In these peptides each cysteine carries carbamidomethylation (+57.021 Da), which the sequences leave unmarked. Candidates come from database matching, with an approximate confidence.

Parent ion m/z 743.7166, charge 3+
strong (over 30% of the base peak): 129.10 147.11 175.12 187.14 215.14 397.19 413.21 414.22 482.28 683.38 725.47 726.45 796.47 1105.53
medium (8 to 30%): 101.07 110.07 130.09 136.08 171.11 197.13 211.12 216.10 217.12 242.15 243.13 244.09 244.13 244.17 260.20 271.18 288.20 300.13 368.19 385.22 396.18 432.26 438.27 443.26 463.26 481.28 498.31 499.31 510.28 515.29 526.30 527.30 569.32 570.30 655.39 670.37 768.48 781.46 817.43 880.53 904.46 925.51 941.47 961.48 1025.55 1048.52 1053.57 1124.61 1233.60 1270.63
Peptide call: ARPGSTIIEAGAGSGSFTHASVR 99%
Modified residues: none
Elemental formula: C94H153N31O32
Calculated mass: 2228.1298 Da
Mass error: -0.8 ppm
Matched intensity: 33%
Bonds covered: 15 of 22
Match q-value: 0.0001
Protein match: tRNA (adenine(58)-N(1))-methyltransferase catalytic subunit TRM61 (NCU04196, Q7S7Q5)
Residues: 168-190
Measured neutral mass: 2228.128 Da
Peak labels:
ion	m/z
Imm-H	110.07
y1	175.12
b2-NH3	211.12
int(AGS)	216.10
y4	432.26
b9^2+	463.26
b11^2+	527.30
y5	569.32
b6	570.30
a7	655.39
y6	670.37
b7	683.38
a8	768.48
b8	796.47
y7	817.43
y8	904.46
b9	925.51
y9	961.48
y10	1048.52
b11	1053.57
y11	1105.53
b12	1124.61
y13	1233.60

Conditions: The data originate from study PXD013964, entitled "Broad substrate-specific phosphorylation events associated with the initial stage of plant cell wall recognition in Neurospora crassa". Sample origin: Neurospora crassa. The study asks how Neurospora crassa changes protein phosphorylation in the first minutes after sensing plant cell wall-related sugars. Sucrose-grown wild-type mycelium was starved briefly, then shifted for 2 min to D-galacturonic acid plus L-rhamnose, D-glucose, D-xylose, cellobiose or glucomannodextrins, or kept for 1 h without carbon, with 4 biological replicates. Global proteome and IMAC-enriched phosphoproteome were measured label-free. Cleavage enzyme: trypsin. Recorded on Q Exactive.